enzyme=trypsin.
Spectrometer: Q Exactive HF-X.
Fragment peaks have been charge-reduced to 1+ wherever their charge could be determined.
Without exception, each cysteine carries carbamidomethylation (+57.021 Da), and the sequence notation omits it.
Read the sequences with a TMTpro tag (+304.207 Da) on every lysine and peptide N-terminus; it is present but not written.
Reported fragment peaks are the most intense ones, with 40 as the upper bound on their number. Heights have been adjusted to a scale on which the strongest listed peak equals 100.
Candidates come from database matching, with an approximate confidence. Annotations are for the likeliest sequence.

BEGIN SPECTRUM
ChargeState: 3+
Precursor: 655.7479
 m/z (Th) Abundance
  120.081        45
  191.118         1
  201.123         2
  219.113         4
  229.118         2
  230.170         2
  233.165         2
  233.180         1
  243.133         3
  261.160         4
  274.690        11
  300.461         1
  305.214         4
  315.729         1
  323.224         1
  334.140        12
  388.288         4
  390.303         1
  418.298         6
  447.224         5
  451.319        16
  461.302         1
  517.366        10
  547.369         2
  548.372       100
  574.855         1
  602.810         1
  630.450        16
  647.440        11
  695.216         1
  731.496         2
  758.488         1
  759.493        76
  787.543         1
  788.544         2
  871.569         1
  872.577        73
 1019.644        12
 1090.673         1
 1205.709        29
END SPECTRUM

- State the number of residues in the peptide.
  12 residues.

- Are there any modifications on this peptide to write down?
  Modifications to report: none.

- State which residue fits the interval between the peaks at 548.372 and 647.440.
  Here the gap is 99.068, a match for valine (V) with its residue mass of 99.068.

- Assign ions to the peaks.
    451.32 y1 +K
  548.37 y2 +P
  274.69 y2++
  647.44 y3 +V
  418.30 b1 +I
  517.37 b2 +V
  630.45 b3 +L
  759.49 b4 +E
  872.58 b5 +L
  1019.64 b6 +F
  1090.67 b7 +A
  1205.71 b8 +D
  390.30 a1
  731.50 a4
  191.12 int FA-CO
  201.12 int DI-CO
  219.11 int FA
  229.12 int DI
  233.17 int LF-CO
  243.13 int LE
  261.16 int LF
  334.14 int FAD
  447.22 int LFAD
  120.08 Imm-F
  305.21 intact tag

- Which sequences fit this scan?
  IVLELFADIVPK
How sure: very strong, 99%
Alternative assignments: none

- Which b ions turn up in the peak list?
  b1, b2, b3, b4, b5, b6, b7 and b8.

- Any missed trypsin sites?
  None present.

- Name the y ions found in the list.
  y1, y2 and y3.

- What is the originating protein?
  Peptidyl-prolyl cis-trans isomerase D (PPID, A0A9F2R5I7), residues 32 to 43.